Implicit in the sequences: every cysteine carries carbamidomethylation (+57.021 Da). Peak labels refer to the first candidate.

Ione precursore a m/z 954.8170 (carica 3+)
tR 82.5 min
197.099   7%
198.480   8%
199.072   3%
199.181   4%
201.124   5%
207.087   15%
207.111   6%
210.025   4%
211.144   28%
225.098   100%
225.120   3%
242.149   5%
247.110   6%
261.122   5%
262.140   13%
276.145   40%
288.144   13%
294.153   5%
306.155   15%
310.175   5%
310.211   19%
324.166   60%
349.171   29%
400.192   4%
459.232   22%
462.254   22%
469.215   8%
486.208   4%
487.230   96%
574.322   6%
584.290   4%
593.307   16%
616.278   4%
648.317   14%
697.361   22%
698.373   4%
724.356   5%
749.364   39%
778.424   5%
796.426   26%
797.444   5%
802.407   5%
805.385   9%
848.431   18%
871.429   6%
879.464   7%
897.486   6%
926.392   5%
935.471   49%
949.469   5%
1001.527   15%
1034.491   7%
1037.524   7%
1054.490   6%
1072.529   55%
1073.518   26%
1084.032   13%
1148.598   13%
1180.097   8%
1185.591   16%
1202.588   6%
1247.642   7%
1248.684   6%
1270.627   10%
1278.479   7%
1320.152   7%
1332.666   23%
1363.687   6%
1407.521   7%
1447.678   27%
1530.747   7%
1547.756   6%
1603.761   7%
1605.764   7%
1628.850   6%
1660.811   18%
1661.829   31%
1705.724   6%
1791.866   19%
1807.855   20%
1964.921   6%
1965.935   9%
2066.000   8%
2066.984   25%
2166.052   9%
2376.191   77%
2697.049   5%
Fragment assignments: internal VT (201.124); b2-H2O+ (207.087); internal PI (211.144); b2+ (225.098); internal YP (261.122); y2+ (262.140); b3-H2O+ (306.155); internal PIV (310.211); b3+ (324.166); y3+ (349.171); y9-H2O++ (459.232); y4+ (462.254); b4-H2O+ (469.215); b4+ (487.230); b5+ (584.290); y11++ (593.307); y6+ (648.317); b6+ (697.361); y13++ (724.356); y7+ (749.364); b7-H2O+ (778.424); b7+ (796.426); y15++ (802.407); y8+ (848.431); b8-H2O+ (879.464); b8+ (897.486); y9+ (935.471); b10-H2O+ (1037.524); y10+ (1072.529); y23-NH3++ (1180.097); y11+ (1185.591); y12+ (1332.666); y13+ (1447.678); b15+ (1530.747); y16+ (1660.811); y17+ (1807.855); y19+ (1965.935); y20+ (2066.984); y21+ (2166.052); y23+ (2376.191)
Candidates:
#1 HSVYPIVTGTFGGVDFLHSVTGELSDK, 0.99
Mods: none | Formula: C130H196N32O41 | Monoisotopic mass: 2861.4236 Da | Precursor error: +2.0 ppm | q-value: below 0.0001 | Species: Sordaria macrospora | Measured neutral mass: 2861.429 Da | Stretches of unproven order: H1-S2, G9-T10, G13-V14, G22-E23, D26-K27

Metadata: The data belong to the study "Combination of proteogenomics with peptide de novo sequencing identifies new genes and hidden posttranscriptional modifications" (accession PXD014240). Organism(s): Sordaria macrospora. The sample: strain: R19027 (wild type); genotype: wild type; genome: PRJNA391581; material: mycelium; time: 7 days; medium: BMM liquid medium; method: trypsin digestion, pH 8. Enzyme used for proteolysis: trypsin.